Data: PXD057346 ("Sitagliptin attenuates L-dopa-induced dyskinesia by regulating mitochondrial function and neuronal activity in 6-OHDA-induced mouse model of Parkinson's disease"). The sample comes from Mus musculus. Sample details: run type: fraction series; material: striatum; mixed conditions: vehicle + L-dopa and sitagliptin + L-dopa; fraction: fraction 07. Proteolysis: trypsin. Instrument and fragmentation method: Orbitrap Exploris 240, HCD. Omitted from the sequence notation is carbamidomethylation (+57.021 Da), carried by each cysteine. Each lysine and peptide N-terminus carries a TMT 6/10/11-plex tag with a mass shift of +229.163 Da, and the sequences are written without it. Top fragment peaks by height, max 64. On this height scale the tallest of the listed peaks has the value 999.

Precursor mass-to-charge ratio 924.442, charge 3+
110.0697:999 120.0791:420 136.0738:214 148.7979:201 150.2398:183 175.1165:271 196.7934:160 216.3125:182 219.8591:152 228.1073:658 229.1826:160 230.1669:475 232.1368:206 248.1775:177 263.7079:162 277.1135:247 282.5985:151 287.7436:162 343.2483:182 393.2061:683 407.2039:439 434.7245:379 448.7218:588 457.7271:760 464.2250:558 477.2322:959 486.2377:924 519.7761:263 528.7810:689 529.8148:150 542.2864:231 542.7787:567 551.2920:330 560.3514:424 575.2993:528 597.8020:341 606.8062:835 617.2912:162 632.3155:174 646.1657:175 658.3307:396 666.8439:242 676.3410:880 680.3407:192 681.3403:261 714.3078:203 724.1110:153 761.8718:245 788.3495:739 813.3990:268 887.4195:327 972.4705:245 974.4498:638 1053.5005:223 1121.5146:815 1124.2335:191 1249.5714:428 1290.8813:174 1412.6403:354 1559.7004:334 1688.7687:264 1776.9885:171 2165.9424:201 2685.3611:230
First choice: no reliable match
Neutral mass: 2770.304 Da